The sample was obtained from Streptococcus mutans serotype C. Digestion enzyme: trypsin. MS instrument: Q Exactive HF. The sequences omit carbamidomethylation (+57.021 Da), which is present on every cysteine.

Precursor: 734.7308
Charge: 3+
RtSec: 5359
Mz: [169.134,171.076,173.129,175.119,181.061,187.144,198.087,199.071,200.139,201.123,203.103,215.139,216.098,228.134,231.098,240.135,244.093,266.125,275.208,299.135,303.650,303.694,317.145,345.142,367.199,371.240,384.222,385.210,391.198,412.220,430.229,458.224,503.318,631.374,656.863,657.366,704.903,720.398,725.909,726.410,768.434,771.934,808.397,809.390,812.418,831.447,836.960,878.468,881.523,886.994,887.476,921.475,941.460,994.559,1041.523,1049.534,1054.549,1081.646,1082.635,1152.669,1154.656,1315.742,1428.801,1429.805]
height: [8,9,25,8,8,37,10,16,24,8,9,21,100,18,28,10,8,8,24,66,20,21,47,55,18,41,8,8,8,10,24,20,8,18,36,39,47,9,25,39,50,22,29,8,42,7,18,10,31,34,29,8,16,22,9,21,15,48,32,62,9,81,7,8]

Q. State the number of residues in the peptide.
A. 19 residues long.

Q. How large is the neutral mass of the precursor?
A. 2201.171 Da. Working: subtract the proton mass 1.00728 from the m/z, then multiply by 3.

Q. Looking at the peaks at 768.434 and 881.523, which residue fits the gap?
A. The gap comes to 113.089. The residue that fits is leucine or isoleucine (L/I), residue mass 113.084.

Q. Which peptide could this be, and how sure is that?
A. TNTITENIYASIIHQVEKK
Confidence: confident, 99%

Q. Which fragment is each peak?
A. int SI-28 173.129; int TI-28 187.144; b2-18 198.087; b2-17 199.071; int NI-28 200.139; int SI 201.123; int TE-28 203.103; int TI 215.139; b2 216.098; int NI 228.134; int TE 231.098; int EN 244.093; int HQ 266.125; y2 275.208; b3-18 299.135; b3 317.145; int TEN 345.142; int NIY 391.198; b4-18 412.220; b4 430.229; int ITEN 458.224; y4 503.318; y5 631.374; y6 768.434; y13^2 771.934; y15-17^2 878.468; y7 881.523; y15^2 886.994; y9 1081.646; y10 1152.669; y11 1315.742; y12 1428.801; y12 iso1 1429.805

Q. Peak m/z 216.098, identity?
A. Ion: b2. m/z: 216.098. Corresponds to the first 2 residues (TN), charge 1+.

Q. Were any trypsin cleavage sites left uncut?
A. 1 left uncut: after K18.

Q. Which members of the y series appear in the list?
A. y2, y4, y5, y6, y7, y9, y10, y11, y12, y13 and y15.